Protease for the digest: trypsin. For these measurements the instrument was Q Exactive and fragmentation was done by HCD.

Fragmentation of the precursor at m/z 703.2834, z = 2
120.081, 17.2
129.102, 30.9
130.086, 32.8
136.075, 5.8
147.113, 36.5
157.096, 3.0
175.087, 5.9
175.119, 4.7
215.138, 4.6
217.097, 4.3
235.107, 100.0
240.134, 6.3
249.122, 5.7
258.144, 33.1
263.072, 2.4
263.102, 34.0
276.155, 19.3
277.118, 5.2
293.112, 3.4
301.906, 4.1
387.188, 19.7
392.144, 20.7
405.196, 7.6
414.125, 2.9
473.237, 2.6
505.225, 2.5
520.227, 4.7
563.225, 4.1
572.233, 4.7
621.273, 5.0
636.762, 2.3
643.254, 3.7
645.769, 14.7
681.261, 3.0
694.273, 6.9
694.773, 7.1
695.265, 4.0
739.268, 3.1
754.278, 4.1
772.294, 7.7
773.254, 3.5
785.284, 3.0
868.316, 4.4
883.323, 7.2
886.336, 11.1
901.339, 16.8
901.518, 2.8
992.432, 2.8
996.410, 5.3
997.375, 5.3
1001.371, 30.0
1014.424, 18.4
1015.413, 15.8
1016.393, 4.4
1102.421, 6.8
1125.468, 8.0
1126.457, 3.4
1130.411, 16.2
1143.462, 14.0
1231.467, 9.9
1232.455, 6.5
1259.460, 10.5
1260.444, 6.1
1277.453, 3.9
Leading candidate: DFELEETDEEK plus a sodium ion in place of a proton (+21.982 Da), site not determined
Estimated confidence: fairly high, 90%
Precursor neutral mass: 1404.552 Da
Fragment matches: imm(F) 120.081, y1-H2O 129.102, y1-NH3 130.086, y1 147.113, a2 235.107, int. FE-CO 249.122, y2-H2O 258.144, b2 263.102, y2 276.155, int. FE 277.118, y3-H2O 387.188, b3 392.144, y3 405.196, b4 505.225, y4 520.227, y9-H2O²⁺ 563.225, y9²⁺ 572.233, y5 621.273, y10-H2O²⁺ 636.762, y10²⁺ 645.769, parent-H2O²⁺ 694.273, parent-NH3²⁺ 694.773, y6-H2O 754.278, y6 772.294, b6 785.284, y7-H2O 883.323, b7 886.336, y7 901.339, y8-H2O 996.410, b8 1001.371, y8 1014.424, a9 1102.421, b9 1130.411, y9 1143.462, b10 1259.460